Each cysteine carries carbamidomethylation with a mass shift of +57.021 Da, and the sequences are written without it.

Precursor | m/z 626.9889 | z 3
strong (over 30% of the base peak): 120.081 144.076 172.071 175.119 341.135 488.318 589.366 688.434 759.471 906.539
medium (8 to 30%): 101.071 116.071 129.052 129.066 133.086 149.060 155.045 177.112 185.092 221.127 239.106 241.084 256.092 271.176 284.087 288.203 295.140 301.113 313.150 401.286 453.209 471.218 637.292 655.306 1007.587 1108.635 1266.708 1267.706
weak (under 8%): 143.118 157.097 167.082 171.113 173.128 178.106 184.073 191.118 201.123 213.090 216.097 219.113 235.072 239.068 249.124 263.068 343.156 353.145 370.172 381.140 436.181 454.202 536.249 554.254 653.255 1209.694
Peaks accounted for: 175.12 is y1 +R | 288.20 is y2 +L | 401.29 is y3 +I | 488.32 is y4 +S | 589.37 is y5 +T | 688.43 is y6 +V | 759.47 is y7 +A | 906.54 is y8 +F | 1007.59 is y9 +T | 1108.64 is y10 +T | 1266.71 is y12 +GT | 172.07 is b1 +(+43.01)-Q | 301.11 is b2 +E | 271.18 is y2-NH3 | 284.09 is b2-NH3 | 381.14 is b3-NH3 | 653.26 is b6-NH3 | 144.08 is a1 | 370.17 is a3 | 143.12 is internal-AV-CO | 157.10 is internal-PS-CO | 167.08 is internal-PS-H2O | 171.11 is internal-AV | 173.13 is internal-VT-CO | 185.09 is internal-PS | 191.12 is internal-FA-CO | 201.12 is internal-VT | 216.10 is internal-SQ | 219.11 is internal-FA | 221.13 is internal-TF-CO | 249.12 is internal-TF | 295.14 is internal-PSQ-H2O | 313.15 is internal-PSQ | 471.22 is internal-PSQGT | 101.07 is imm Q | 120.08 is imm F | 1267.71 is y12 M+1
Proposed peptides:
1) (+43.01)-QEPSQGTTTFAVTSILR (likely, 75%)
2) anything else (unlikely, 25%)
Neutral mass: 1877.945 Da

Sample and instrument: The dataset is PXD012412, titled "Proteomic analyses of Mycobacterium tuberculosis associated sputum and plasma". The study's record names Mycobacterium tuberculosis and Homo sapiens. Digestion protease: trypsin. Acquisition: HCD on Q Exactive.